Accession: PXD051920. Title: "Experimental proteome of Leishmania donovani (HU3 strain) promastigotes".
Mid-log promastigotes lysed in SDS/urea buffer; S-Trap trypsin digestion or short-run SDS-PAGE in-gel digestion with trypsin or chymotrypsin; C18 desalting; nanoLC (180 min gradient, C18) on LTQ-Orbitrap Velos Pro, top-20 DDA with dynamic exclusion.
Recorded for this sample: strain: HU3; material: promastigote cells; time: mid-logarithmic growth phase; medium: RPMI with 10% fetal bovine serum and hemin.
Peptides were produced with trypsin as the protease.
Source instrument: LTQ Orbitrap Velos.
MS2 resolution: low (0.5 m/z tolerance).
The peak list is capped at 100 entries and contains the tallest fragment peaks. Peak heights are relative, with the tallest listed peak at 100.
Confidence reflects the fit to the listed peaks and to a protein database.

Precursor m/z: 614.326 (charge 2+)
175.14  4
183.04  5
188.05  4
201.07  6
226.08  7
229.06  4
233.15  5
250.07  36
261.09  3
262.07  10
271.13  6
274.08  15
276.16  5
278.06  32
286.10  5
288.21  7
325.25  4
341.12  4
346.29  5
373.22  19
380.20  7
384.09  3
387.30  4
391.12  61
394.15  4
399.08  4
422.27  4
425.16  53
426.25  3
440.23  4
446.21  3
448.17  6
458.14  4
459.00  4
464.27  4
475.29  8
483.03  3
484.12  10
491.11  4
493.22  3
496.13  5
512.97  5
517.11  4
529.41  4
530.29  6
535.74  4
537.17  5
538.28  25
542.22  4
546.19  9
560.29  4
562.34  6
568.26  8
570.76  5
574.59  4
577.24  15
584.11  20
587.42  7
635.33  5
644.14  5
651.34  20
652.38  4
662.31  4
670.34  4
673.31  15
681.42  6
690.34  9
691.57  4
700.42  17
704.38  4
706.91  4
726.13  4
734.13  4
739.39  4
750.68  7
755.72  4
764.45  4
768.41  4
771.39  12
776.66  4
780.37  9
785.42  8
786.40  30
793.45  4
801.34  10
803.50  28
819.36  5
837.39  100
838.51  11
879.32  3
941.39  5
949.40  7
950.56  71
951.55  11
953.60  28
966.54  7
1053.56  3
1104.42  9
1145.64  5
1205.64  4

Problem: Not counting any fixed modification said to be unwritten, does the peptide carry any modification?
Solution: No, none.

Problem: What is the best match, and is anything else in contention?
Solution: NYLGELLYSR (confident)

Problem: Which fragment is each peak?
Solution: 837.39 y7, 950.56 y8, 391.12 b3, 425.16 y3, 250.07 a2, 278.06 b2, 786.40 b7-NH3, 803.50 b7, 538.28 y4, 651.34 y5, 373.22 b3-H2O, 577.24 b5, 673.31 b6-NH3, 838.51 y7 isotope, 951.55 y8 isotope, 262.07 y2, 780.37 y6, 690.34 b6, 785.42 b7-H2O, 966.54 b8, 949.40 b8-NH3, 448.17 b4, 819.36 y7-H2O, 560.29 b5-NH3, 662.31 a6, 652.38 y5 isotope, 175.14 y1, 261.09 b2-NH3, 426.25 y3 isotope, 1053.56 b9

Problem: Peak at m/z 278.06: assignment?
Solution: m/z 278.06 corresponds to b2, i.e. the first 2 residues (NY), charge 1+.

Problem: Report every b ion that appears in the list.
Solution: b2, b3, b4, b5, b6, b7, b8 and b9.

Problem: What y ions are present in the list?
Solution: y1, y2, y3, y4, y5, y6, y7 and y8.

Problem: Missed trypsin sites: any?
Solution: Missed sites: 0.